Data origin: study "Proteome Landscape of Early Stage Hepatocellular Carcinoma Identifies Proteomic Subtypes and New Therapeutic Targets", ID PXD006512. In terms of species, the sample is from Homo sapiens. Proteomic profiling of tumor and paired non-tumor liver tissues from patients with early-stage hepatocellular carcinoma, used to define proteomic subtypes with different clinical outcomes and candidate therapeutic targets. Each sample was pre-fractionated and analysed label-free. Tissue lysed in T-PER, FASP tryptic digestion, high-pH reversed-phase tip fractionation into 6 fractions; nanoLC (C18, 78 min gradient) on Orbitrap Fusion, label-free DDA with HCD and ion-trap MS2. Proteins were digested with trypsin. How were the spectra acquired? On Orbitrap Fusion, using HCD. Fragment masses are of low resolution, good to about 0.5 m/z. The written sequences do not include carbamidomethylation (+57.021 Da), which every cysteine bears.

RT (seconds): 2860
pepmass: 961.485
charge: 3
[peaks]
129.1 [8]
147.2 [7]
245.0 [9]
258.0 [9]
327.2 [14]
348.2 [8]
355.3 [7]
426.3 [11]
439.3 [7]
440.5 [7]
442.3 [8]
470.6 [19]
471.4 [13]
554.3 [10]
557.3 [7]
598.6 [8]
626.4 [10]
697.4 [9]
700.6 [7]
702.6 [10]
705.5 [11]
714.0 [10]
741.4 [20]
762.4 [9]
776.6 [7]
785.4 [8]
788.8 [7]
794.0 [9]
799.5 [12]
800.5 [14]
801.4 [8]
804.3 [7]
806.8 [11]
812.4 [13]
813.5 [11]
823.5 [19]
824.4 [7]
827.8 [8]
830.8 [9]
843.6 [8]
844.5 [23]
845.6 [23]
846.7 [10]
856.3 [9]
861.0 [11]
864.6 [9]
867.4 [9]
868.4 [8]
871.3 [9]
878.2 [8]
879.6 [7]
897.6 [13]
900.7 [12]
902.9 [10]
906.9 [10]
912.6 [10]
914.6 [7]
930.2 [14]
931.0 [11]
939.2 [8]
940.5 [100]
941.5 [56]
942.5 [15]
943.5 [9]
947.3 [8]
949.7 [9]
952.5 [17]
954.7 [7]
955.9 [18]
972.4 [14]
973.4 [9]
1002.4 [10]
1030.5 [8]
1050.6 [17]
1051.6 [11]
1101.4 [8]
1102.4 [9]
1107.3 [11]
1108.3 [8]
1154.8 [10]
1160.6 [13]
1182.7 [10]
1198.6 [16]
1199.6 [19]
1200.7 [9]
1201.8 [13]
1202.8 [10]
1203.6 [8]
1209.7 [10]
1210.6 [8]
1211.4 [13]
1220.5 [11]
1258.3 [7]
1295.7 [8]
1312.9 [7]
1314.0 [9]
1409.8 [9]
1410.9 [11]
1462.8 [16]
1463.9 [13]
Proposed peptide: EQSVLLLHACAHNPTGVDPRPEQWK, probability 99%
Modified residues: only the fixed ones
Elemental formula: C126H196N38O38S
Matched intensity: 27%
Backbone bonds with an ion: 12 of 24
Protein match: Aspartate aminotransferase, mitochondrial (GOT2, P00505)
Location: 203-227
Taxon: Homo sapiens
Precursor neutral mass: 2881.433 Da
Termini: one end was not made by the enzyme
Order not shown by the fragments: E1-Q2, S3-V4, H8-A11, P14-V17, R20-W24
Peak identities: 940.5 y(7), 941.5 y(7) M+1, 1050.6 y(18)²⁺, 327.2 b(3)-H2O, 1107.3 y(19)²⁺, 1220.5 y(21)²⁺, 426.3 b(4)-H2O, 705.5 y(12)²⁺, 1154.8 y(9) or y(20)-H2O²⁺, 1409.8 y(12), 258.0 b(2), 830.8 y(14)²⁺, 762.4 y(13)²⁺, 129.1 y(1)-H2O, 843.6 y(6), 1295.7 y(11)-NH3, 147.2 y(1), 557.3 b(5), 914.6 b(17)²⁺